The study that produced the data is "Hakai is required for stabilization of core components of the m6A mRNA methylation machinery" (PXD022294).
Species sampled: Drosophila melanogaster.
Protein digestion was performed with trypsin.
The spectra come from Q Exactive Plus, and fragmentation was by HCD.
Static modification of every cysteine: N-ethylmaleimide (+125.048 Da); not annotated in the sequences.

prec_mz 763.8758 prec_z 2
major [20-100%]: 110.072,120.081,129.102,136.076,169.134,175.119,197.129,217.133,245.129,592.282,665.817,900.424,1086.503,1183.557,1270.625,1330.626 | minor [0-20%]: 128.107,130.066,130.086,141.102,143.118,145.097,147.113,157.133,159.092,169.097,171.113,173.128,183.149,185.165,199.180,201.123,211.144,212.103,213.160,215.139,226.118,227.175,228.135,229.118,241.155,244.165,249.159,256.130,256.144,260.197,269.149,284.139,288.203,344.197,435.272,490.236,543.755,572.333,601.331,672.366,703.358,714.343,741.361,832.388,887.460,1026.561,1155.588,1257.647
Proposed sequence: VPFPWCAPESLR
Estimated confidence: high, 99%
Modified residues: only the fixed ones
Molecular formula: C72H103N17O18S
Theoretical neutral mass: 1525.7388 Da
Intensity explained: 62%
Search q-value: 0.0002
Source protein: Activated Cdc42 kinase Ack (Ack, Q9VZI2)
Taxon: Drosophila melanogaster
Measured neutral mass: 1525.737 Da
Order not shown by the fragments: P8-S10
Assignments: y9^2 at 592.282; y9 at 1183.557; imm(F) at 120.081; b2 at 197.129; y7 at 900.424; y10^2 at 665.817; y10 at 1330.626; a2 at 169.134; y1 at 175.119; int. PF at 245.129; int. PF-CO at 217.133; y8 at 1086.503; b3 at 344.197; y6 at 672.366; imm(W) at 159.092; y5 at 601.331; y11^2 at 714.343; int. PW at 284.139; int. PW-CO at 256.144; int. SL-CO at 173.128; int. SL at 201.123; y2 at 288.203; y8^2 at 543.755; int. AP-CO at 141.102; int. AP at 169.097